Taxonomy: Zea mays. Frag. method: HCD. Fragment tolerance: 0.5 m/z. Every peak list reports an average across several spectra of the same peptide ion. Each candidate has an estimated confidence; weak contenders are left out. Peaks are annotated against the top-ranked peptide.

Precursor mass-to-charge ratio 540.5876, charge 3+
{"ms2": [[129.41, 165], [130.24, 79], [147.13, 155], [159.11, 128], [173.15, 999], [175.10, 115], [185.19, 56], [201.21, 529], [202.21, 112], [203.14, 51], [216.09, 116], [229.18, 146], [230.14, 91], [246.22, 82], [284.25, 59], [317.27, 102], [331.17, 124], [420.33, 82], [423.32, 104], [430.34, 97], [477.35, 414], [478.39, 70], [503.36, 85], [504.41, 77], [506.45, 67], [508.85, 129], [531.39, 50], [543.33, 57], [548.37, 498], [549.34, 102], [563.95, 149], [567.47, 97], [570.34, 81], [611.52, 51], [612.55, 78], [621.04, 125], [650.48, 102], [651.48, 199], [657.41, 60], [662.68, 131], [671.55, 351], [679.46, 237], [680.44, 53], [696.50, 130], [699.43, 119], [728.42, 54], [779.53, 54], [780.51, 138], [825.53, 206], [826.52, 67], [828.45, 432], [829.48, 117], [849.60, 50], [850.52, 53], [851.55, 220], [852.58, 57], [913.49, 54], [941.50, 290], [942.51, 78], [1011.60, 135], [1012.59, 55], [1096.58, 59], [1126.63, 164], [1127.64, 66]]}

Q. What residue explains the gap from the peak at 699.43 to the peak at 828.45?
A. Spacing 129.02 -> glutamate (E), residue mass 129.04.

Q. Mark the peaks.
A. y(1) +R = 175.10, y(4) +SAS = 420.33, y(5) +G = 477.35, y(6) +A = 548.37, y(7) +M = 679.46, b(4) = 423.32, b(5) +F = 570.34, b(6) +E = 699.43, b(7) +E = 828.45, b(8) +I = 941.50, y(6)-NH3 = 531.39, a(2) = 159.11, y(5) 13C = 478.39, y(6) 13C = 549.34, y(7) 13C = 680.44, b(7) 13C = 829.48, b(8) 13C = 942.51

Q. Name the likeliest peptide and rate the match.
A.
1) DAVHFEEIMAGSASR [99%]

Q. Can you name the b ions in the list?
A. b4, b5, b6, b7 and b8.

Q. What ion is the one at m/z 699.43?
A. Assignment for m/z 699.43: b(6), i.e. the first 6 residues (DAVHFE), charge 1+.

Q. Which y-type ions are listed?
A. y1, y4, y5, y6 and y7.